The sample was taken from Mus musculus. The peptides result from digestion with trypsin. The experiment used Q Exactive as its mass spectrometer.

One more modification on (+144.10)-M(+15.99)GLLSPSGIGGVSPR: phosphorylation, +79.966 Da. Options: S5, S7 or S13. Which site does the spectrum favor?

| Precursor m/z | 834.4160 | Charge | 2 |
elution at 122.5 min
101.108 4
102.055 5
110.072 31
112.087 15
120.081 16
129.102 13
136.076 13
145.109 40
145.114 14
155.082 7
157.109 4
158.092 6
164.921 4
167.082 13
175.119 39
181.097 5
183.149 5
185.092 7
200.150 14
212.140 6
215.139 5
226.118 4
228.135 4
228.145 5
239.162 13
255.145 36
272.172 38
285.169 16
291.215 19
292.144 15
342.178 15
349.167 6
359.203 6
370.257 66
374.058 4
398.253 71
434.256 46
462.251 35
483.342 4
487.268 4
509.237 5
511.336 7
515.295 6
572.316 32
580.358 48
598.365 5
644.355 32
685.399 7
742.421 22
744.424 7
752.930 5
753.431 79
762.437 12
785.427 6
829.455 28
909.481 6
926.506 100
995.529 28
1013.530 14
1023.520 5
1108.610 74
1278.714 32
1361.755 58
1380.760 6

y9+ at 829.455 and y10+ at 926.506 can be matched with the modification on S5, but not with it on S7. On the basis of y6+ at 572.316, y9+ at 829.455 and y10+ at 926.506, the site that fits is S5, not S13. Modification site S5, peptide (+144.10)-M(+15.99)GLLS(+79.97)PSGIGGVSPR.

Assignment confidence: 0.99
Matched peaks:
175.119,y1+
272.172,y2+
359.203,y3+
515.295,y5+
572.316,y6+
685.399,y7+
742.421,y8+
829.455,y9+
926.506,y10+
292.144,b1+
349.167,b2+
462.251,b3+
157.109,y1-H2O+
158.092,y1-NH3+
255.145,y2-NH3+
342.178,y3-NH3+
909.481,y10-NH3+
995.529,y11-H3PO4+
1108.610,y12-H3PO4+
1278.714,y14-H3PO4+
285.169,b2-CH4SO+
398.253,b3-CH4SO+
511.336,b4-CH4SO+
644.355,b5-H3PO4+
434.256,a3+
785.427,precursor-H3PO4++
167.082,internal-PS-H2O
185.092,internal-PS
228.135,internal-GIG
112.087,imm(R-NH3)
145.109,tag ion